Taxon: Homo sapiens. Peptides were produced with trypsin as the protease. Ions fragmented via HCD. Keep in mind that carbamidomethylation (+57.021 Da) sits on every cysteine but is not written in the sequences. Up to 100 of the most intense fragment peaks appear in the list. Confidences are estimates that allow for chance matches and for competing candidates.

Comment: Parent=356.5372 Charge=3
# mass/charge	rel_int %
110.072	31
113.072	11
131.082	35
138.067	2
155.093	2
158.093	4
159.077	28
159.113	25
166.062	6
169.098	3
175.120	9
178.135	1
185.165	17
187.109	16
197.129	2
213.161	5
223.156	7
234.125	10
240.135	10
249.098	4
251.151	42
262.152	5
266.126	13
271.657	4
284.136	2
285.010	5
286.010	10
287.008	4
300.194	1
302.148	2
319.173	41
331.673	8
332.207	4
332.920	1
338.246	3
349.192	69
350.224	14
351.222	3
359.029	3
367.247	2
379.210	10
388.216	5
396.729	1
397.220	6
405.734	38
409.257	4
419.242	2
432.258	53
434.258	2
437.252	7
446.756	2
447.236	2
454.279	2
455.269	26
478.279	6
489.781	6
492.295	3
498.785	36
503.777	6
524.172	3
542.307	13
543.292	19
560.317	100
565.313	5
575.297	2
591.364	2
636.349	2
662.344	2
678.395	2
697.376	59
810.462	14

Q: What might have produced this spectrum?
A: ASVLHQLGSR
Confidence: 0.99
Close rivals: none close

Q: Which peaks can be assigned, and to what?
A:
175.120,y1
262.152,y2
319.173,y3
432.258,y4
560.317,y5
697.376,y6
349.192,y6++
810.462,y7
405.734,y7++
455.269,y8++
498.785,y9++
159.077,b2
636.349,b6
158.093,y1-NH3
302.148,y3-NH3
542.307,y5-H2O
543.292,y5-NH3
271.657,y5-H2O++
396.729,y7-H2O++
397.220,y7-NH3++
446.756,y8-NH3++
489.781,y9-H2O++
240.135,b3-H2O
131.082,a2
159.113,int SV-CO
169.098,int SV-H2O
185.165,int VL-CO
187.109,int SV
213.161,int VL
223.156,int LH-CO
251.151,int LH
266.126,int HQ
300.194,int SVL
379.210,int LHQ
437.252,int SVLH
478.279,int VLHQ
492.295,int LHQL
110.072,immonium H

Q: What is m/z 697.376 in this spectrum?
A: The ion y6 gives the peak at m/z 697.376; it corresponds to the last 6 residues (HQLGSR), charge 1+.